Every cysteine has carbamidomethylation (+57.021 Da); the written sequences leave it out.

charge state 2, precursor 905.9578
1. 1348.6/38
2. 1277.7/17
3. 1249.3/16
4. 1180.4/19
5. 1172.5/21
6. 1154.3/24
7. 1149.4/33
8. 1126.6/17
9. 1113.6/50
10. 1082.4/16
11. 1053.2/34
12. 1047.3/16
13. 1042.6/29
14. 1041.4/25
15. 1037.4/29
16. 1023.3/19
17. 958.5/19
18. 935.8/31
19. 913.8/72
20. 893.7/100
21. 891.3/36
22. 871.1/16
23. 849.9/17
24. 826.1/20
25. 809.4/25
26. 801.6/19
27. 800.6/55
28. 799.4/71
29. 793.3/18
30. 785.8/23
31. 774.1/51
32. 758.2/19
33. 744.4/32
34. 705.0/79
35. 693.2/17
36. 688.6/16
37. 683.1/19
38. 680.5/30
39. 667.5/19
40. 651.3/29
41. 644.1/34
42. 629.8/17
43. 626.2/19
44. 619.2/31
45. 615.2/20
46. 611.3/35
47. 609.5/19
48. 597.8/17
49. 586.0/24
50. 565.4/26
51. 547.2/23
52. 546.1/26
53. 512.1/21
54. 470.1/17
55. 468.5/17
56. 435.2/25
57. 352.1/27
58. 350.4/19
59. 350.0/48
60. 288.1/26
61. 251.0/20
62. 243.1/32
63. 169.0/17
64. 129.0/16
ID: [Gln->pyro-Glu]-QTHITVNLQVEDAGFR
Assignment confidence: 90%
Modifications: cyclisation to pyroglutamate on the N-terminus | Monoisotopic mass: 1809.9010 Da | Matched intensity: 10% | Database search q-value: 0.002 | Taxon: Trichodesmium erythraeum | Residues whose order the peaks leave open: Q1-H3, T5-Q9, V10-E11, D12-R16
Labelled peaks:
350.0: b_3
435.2: a_4
546.1: b_5-H2O
565.4: y_5
793.3: y_7
1348.6: y_12

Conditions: Sample from Trichodesmium erythraeum IMS101. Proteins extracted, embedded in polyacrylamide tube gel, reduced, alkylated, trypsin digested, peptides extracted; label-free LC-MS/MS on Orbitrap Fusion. Cleavage enzyme: trypsin. Mass spectrometer: Orbitrap Fusion. Fragment masses are of low resolution, good to about 0.5 m/z.